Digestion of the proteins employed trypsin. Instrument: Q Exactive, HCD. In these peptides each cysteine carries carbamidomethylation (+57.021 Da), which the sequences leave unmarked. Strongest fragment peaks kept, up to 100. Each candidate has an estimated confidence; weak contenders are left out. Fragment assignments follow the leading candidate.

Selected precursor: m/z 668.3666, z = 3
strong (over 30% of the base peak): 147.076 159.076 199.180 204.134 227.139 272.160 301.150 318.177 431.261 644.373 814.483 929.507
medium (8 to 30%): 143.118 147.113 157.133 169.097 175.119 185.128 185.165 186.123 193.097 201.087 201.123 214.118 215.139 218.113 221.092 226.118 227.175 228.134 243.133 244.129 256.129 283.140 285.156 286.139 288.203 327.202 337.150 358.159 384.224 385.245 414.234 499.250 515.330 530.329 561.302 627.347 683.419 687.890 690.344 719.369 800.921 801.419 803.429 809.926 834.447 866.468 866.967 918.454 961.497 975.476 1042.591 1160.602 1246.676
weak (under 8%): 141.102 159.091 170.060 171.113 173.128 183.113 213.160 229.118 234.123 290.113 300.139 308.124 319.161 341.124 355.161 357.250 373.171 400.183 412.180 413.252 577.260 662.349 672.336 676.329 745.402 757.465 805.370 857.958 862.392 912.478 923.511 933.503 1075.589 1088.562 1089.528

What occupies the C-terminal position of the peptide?
Lysine, K.

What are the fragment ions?
y1 at 147.11, y2 at 204.13, y3 at 318.18, y4 at 431.26, y5 at 530.33, y6 at 644.37, y8 at 814.48, y9 at 929.51, y10 at 1042.59, y12 at 1246.68, y13++ at 687.89, y14++ at 745.40, y15++ at 809.93, y16++ at 866.47, b2 at 159.08, b3 at 272.16, b4 at 385.25, b9 at 961.50, y2-H2O at 186.12, y3-NH3 at 301.15, y4-H2O at 413.25, y4-NH3 at 414.23, y6-NH3 at 627.35, y9-NH3 at 912.48, y15-H2O++ at 800.92, y15-NH3++ at 801.42, y16-NH3++ at 857.96, b16-H2O++ at 834.45, a4 at 357.25, a9 at 933.50, internal GL-CO at 143.12, internal AL-CO at 157.13, internal GL at 171.11, internal AL at 185.13, internal VI-CO at 185.17, internal LL-CO at 199.18, internal LD-CO at 201.12, internal VI at 213.16, internal NV at 214.12, internal LE-CO at 215.14, internal LL at 227.18, internal LN at 228.13, internal LD at 229.12, internal LE at 243.13, internal DK at 244.13, internal GLN at 285.16, internal LDG at 286.14, internal LNV at 327.20, internal EDK-H2O at 355.16, internal LED at 358.16, internal EDK at 373.17, internal GLNV at 384.22, internal DGLN at 400.18, y16++ isotope at 866.97

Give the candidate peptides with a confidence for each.
SALLEDKGFLDGLNVINGK (near certain)

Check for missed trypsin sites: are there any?
Count: 1. Location: after K7.

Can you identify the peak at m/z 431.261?
m/z 431.261 is assigned as y4, that is, the last 4 residues (INGK), charge 1+.

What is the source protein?
Alanine dehydrogenase (aladh, B6ENN0), residues 331 to 349.

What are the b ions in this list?
b2, b3, b4 and b9.